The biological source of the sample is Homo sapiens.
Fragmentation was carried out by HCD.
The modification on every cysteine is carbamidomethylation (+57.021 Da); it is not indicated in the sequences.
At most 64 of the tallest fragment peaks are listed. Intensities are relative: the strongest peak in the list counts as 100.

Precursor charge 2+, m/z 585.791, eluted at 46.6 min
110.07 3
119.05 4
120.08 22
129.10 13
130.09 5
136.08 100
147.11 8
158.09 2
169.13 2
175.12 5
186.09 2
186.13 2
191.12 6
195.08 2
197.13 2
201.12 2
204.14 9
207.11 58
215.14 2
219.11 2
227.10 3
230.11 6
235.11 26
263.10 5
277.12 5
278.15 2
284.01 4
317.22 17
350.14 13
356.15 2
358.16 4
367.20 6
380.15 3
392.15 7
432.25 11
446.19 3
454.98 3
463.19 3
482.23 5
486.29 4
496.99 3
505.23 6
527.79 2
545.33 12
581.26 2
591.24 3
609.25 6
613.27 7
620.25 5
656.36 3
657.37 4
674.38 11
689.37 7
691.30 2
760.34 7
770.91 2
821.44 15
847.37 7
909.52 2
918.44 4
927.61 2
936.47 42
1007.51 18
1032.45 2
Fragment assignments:
136.08	Y immonium
207.11	a2
936.47	y8
235.11	b2
120.08	F immonium
1007.51	y9
317.22	y3
821.44	y7
129.10	y1-H2O
350.14	b3
545.33	y5
674.38	y6
432.25	y4
204.14	y2
147.11	y1
392.15	N[Deamidated]FE internal
505.23	N[Deamidated]FEL internal
277.12	FE internal
130.09	y1-NH3
263.10	N[Deamidated]F internal
358.16	ELD internal
656.36	y6-H2O
463.19	AN[Deamidated]FE internal
186.13	y2-H2O
Possible peptides:
- YAN[Deamidated]FELDLGK	99%
PTMs: deamidation on N3; Elemental formula: C54H79N11O18; Bond coverage: 9 of 9; Protein match: Tyrosine-protein phosphatase non-receptor type 9 (PTPN9, P43378); Species: Homo sapiens; Measured neutral mass: 1169.567 Da
Looks chimeric with: TQTDYINASFMDGYK (3+), giving b2 230.11, y3 367.20, b4 446.19, y4 482.23, b5 609.25, y5 613.27, y6 760.34, y7 847.37, y9 1032.45